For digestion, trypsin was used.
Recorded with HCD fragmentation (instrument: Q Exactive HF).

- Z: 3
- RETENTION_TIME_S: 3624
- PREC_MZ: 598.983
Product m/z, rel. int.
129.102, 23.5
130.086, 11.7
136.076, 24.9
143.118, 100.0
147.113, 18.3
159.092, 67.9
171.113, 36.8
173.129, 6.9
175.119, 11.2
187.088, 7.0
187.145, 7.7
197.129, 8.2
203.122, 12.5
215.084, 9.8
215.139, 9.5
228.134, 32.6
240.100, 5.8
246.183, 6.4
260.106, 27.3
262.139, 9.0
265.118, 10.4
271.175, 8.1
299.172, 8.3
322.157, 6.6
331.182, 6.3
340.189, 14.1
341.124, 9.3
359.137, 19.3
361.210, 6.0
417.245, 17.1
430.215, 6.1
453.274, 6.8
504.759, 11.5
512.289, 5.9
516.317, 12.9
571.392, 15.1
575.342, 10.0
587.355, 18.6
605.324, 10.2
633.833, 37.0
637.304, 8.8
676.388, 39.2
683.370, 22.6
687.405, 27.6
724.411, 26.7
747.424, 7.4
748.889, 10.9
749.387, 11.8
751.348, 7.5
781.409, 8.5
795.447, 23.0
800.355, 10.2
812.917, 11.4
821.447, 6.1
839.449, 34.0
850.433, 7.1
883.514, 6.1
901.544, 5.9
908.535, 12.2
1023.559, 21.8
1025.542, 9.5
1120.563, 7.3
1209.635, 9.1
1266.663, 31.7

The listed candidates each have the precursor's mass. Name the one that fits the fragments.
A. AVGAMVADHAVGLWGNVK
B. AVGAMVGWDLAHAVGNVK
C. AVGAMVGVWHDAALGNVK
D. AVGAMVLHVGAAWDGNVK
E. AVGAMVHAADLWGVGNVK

B - AVGAMVGWDLAHAVGNVK. Matched b and y ions: 12 for A, 21 for B, 15 for C, 12 for D and 13 for E.

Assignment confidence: 0.99
Interpreted peaks: {"y1+": 147.113, "y2+": 246.183, "y4+": 417.245, "y5+": 516.317, "y6+": 587.355, "y7+": 724.411, "y8+": 795.447, "y9+": 908.535, "y10+": 1023.559, "y10++": 512.289, "y11+": 1209.635, "y11++": 605.324, "y12+": 1266.663, "y12++": 633.833, "y13++": 683.370, "y14++": 748.889, "y16++": 812.917, "b2+": 171.113, "b3+": 228.134, "b4+": 299.172, "b5+": 430.215, "y1-H2O+": 129.102, "y1-NH3+": 130.086, "a2+": 143.118, "a4+": 271.175, "internal GAM": 260.106, "internal GWD": 359.137, "Imm-W": 159.092, "y14++ isotope": 749.387}